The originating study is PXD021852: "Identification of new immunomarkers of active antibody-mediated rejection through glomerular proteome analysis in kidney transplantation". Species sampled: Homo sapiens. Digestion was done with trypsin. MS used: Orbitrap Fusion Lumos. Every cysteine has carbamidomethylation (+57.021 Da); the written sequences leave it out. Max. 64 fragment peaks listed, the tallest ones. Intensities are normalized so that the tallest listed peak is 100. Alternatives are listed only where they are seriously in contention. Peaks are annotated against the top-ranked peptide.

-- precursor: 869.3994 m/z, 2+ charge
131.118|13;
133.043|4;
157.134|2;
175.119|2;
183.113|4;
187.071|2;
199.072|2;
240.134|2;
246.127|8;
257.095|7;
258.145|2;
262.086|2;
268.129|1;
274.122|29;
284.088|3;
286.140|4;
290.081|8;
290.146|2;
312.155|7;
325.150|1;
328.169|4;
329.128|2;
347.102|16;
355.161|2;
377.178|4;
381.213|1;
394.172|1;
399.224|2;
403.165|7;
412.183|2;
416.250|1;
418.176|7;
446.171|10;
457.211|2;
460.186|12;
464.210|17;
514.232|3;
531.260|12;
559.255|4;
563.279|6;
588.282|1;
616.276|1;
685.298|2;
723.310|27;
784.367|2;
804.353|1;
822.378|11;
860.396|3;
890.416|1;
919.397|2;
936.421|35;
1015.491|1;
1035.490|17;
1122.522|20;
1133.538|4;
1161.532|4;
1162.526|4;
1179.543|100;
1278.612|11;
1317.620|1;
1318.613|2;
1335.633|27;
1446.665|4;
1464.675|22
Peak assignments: 175.119 = y1 +R, 290.146 = y2 +S[+27.9949], 377.178 = y3 +S, 464.210 = y4 +S, 563.279 = y5 +V, 723.310 = y6 +C, 822.378 = y7 +V, 936.421 = y8 +N, 1035.490 = y9 +V, 1122.522 = y10 +S, 1179.543 = y11 +G, 1278.612 = y12 +V, 1335.633 = y13 +G, 1464.675 = y14 +E, 274.122 = b2 +LC, 403.165 = b3 +E, 460.186 = b4 +G, 559.255 = b5 +V, 616.276 = b6 +G, 1015.491 = b10, 919.397 = y8-NH3, 1161.532 = y11-H2O, 1162.526 = y11-NH3, 1317.620 = y13-H2O, 1318.613 = y13-NH3, 1446.665 = y14-H2O, 685.298 = b7-H2O, 784.367 = b8-H2O, 246.127 = a2, 531.260 = a5, 588.282 = a6, 860.396 = prec-H2O^2, 187.071 = int. EG, 262.086 = int. CE-CO, 268.129 = int. EGV-H2O, 286.140 = int. EGV, 290.081 = int. CE, 347.102 = int. CEG, 446.171 = int. CEGV, 133.043 = Imm-C(cam)
Candidates:
* LCEGVGSVNVCVSSS[+27.9949]R, probability 80%
* LCEGVGSVNVCVSS[+27.9949]SR, probability 5%
Localization is not certain.
Measured neutral mass: 1736.784 Da